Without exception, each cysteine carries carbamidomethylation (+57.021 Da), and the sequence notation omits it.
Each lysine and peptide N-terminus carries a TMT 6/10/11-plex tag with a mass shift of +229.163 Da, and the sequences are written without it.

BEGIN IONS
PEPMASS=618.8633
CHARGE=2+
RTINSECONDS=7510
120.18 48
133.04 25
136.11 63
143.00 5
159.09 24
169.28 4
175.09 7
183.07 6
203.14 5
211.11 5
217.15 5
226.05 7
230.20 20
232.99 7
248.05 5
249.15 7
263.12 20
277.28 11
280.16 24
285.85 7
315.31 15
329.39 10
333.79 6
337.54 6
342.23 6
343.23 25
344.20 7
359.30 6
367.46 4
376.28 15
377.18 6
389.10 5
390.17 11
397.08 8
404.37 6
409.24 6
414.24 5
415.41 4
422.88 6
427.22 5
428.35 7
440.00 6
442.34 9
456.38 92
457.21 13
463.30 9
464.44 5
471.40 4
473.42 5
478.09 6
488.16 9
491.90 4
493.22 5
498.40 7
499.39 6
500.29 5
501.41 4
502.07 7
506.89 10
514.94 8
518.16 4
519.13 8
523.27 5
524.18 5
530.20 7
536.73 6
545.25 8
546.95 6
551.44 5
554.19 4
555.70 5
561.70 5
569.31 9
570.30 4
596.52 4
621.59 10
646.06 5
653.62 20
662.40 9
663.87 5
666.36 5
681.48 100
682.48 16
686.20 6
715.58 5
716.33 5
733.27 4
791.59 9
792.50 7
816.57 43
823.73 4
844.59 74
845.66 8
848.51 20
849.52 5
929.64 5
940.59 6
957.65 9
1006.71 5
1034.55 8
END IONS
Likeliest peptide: ILPQYIFN
Probability: 0.99
Chemical formula: C58[13C]4H94N11[15N]O14
Theoretical neutral mass: 1235.7117 Da
Mass error: +0.3 ppm
Matched intensity: 52%
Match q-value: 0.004
Organism: Homo sapiens
Observed mass: 1235.712 Da
Termini: one end was not made by the enzyme
Order not fixed by the main ion series: P3-Q4
Peaks accounted for: y1 = 133.04 | y2 = 280.16 | b1 = 343.23 | b2 = 456.38 | b4 = 681.48 | b5 = 844.59 | b6 = 957.65 | y2-NH3 = 263.12 | y3-NH3 = 376.28 | b6-NH3 = 940.59 | a1 = 315.31 | a2 = 428.35 | a5 = 816.57 | a6 = 929.64 | immonium F = 120.18 | immonium Y = 136.11 | b2 isotope = 457.21 | b4 isotope = 682.48 | b5 isotope = 845.66

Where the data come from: Sample species: Homo sapiens. The digest was prepared with trypsin. MS2 spectra: HCD, acquired on Orbitrap Fusion. Fragments were measured at unit resolution, so match them within 0.5 m/z.